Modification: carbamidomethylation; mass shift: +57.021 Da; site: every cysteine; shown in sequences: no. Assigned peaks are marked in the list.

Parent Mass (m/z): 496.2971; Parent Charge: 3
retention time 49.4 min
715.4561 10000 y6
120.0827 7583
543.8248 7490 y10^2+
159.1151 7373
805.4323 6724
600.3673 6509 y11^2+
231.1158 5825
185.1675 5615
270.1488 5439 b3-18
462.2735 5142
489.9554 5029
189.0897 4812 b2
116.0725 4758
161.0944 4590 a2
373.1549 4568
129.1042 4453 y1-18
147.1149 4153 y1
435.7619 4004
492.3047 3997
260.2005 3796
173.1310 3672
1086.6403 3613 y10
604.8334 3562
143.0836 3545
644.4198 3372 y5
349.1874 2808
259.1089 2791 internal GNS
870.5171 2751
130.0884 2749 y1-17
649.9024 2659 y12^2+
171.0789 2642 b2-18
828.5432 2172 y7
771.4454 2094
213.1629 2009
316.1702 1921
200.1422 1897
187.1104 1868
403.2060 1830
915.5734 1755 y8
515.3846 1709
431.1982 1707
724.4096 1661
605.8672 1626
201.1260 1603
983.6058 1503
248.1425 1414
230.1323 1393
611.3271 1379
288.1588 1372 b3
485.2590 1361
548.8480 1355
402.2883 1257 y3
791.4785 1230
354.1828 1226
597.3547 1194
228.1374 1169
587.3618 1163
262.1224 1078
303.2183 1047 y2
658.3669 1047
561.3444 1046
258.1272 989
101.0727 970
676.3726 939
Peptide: STVIGNSIAEIVRK
How sure: 99%
Lower-ranked matches: -
Modified residues: none | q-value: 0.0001 | Protein: Arginine--tRNA ligase (argS, A0AAW8RDA5) | Position in protein: 135-148 | Species: Carnobacterium divergens | Observed mass: 1485.869 Da

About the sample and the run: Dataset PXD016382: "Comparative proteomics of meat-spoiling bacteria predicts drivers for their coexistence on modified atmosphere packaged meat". The sample: material: bacterial cells; medium: meat simulation medium; time: exponential growth phase. The peptides result from digestion with trypsin. The instrument in this experiment was Q Exactive HF-X; ions were fragmented by HCD.